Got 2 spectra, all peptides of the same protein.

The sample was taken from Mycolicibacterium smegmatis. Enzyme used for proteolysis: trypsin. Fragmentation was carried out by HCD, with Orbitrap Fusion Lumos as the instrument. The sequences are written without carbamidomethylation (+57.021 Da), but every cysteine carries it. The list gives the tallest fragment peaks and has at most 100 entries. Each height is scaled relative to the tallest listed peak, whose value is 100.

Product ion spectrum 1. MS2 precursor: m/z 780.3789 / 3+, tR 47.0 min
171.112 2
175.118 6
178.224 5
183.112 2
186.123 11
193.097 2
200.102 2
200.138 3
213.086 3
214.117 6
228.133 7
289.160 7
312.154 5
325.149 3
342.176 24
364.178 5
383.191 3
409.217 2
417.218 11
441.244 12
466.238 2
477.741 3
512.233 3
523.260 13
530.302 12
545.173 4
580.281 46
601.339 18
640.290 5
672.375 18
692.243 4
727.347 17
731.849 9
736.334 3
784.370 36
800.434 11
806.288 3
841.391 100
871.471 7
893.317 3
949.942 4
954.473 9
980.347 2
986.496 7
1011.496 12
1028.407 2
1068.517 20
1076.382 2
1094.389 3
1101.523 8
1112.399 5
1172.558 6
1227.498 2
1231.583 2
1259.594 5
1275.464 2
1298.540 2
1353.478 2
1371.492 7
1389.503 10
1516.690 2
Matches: {"NVQVPDVAEQSADDAQAALQNR": 0.99}
Interpreted peaks: 342.176: b(3); 672.375: y(6); 601.339: y(5); 530.302: y(4); 441.244: b(4); 186.123: a(2); 800.434: y(7); 417.218: y(3); 1101.523: y(10); 289.160: y(2); 986.496: y(9); 871.471: y(8); 214.117: b(2); 175.118: y(1); 1172.558: y(11); 312.154: VPD internal; 1259.594: y(12); 640.290: PDVAEQ internal; 949.942: y(18)++; 383.191: PDVA internal; 325.149: b(3)-NH3; 512.233: PDVAE internal; 1516.690: y(14)

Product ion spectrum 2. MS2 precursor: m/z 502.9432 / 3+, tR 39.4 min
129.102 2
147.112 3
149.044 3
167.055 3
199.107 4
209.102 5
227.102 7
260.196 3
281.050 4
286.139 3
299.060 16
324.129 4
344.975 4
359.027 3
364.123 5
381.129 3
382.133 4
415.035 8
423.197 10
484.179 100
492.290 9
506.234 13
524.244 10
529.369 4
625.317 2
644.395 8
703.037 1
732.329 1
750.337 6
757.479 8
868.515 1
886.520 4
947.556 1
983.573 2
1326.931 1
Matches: {"HADVTPELDAVVLK": 0.99}
Interpreted peaks: 506.234: b(5)-H2O; 423.197: b(4); 524.244: b(5); 492.290: y(9)++; 757.479: y(7); 644.395: y(6); 750.337: b(7); 209.102: b(2); 529.369: y(5); 886.520: y(8); 324.129: b(3); 260.196: y(2); 147.112: y(1); 286.139: ADV internal; 129.102: y(1)-H2O; 983.573: y(9); 625.317: PELDAV internal; 868.515: y(8)-H2O; 732.329: b(7)-H2O

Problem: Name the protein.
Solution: Serine/threonine-protein kinase PknB (pknB, A0QNG1).

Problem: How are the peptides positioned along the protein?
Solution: HADVTPELDAVVLK (240-253), NVQVPDVAEQSADDAQAALQNR (358-379).

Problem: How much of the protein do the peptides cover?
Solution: 36 of its 625 residues (6%).